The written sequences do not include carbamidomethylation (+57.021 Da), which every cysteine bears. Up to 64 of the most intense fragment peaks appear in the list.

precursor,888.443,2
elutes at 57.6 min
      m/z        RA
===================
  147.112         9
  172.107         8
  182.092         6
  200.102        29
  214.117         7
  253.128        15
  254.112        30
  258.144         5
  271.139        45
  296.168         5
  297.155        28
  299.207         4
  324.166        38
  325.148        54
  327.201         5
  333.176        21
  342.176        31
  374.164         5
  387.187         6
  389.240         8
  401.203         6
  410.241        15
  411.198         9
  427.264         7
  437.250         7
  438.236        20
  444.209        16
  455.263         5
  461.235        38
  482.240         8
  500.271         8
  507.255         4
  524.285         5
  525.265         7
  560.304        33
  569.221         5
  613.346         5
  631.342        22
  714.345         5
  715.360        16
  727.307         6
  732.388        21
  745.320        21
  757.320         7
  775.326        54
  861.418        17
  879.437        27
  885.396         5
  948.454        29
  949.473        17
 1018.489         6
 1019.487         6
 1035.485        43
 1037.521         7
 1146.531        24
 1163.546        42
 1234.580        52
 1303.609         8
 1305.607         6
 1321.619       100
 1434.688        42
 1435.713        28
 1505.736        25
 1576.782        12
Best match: QAAALSAQSSETAVQGEK [99%]
Modified residues: none; Elemental formula: C72H122N22O30; Matched intensity: 77%; Cleavages seen: 15 of 17
Assignments: y1 (147.112); a2 (172.107); b2-H2O (182.092); b2 (200.102); internal-AAA (214.117); b3-H2O (253.128); b3-NH3 (254.112); y2-H2O (258.144); b3 (271.139); b4-H2O (324.166); b4-NH3 (325.148); internal-AAAL (327.201); y3 (333.176); b4 (342.176); internal-SAQS (374.164); internal-ETAV (401.203); a5 (427.264); b5-H2O (437.250); b5-NH3 (438.236); y4-NH3 (444.209); b5 (455.263); y4 (461.235); b6-H2O (524.285); b6-NH3 (525.265); y5 (560.304); y6 (631.342); y7-NH3 (715.360); y7 (732.388); y8 (861.418); parent-H2O++ (879.437); y9 (948.454); y10 (1035.485); y11-NH3 (1146.531); y11 (1163.546); y12 (1234.580); y13-H2O (1303.609); y13 (1321.619); y14 (1434.688); y15 (1505.736); y16 (1576.782)

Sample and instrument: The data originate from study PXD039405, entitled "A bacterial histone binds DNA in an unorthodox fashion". Sample conditions: organism: Bdellovibrio bacteriovorus; material: cells; extract: whole cell extract; method: Q Exactive, HCD, 120 min gradient. Digested with trypsin. Peptides were fragmented with HCD.